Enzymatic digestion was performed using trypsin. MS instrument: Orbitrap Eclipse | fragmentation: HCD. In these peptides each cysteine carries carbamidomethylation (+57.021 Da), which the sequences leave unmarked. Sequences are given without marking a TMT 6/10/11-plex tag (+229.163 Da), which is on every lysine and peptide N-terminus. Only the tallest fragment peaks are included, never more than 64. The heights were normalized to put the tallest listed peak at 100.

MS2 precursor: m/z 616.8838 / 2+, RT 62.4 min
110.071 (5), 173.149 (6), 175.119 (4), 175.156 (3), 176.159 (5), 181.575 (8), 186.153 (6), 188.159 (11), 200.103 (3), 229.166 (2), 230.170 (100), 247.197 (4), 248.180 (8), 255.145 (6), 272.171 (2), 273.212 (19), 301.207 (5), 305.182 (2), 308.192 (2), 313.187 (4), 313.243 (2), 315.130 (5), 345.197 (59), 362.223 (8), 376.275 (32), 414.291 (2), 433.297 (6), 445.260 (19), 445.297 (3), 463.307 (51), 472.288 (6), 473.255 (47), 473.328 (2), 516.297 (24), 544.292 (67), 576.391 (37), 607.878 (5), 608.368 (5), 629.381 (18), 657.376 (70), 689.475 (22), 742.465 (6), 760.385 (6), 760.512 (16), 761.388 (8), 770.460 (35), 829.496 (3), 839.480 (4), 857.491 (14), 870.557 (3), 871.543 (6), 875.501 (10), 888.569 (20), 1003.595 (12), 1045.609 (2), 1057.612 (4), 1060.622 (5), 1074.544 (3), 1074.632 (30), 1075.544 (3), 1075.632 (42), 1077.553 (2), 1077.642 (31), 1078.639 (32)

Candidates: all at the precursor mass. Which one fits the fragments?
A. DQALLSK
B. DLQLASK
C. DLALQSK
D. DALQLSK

Option A, DQALLSK. A count of matched b and y ions gives 12 for A, 6 for B, 6 for C and 8 for D.

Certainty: secure
Interpreted peaks:
376.275 y1 +K
463.307 y2 +S
576.391 y3 +L
689.475 y4 +L
760.512 y5 +A
888.569 y6 +Q
345.197 b1 +D
473.255 b2 +Q
544.292 b3 +A
657.376 b4 +L
770.460 b5 +L
857.491 b6 +S
445.297 y2-H2O
870.557 y6-H2O
871.543 y6-NH3
839.480 b6-H2O
445.260 a2
516.297 a3
629.381 a4
742.465 a5
829.496 a6
607.878 p-H2O++
608.368 p-NH3++
200.103 internal QA
313.187 internal QAL
230.170 cleaved tag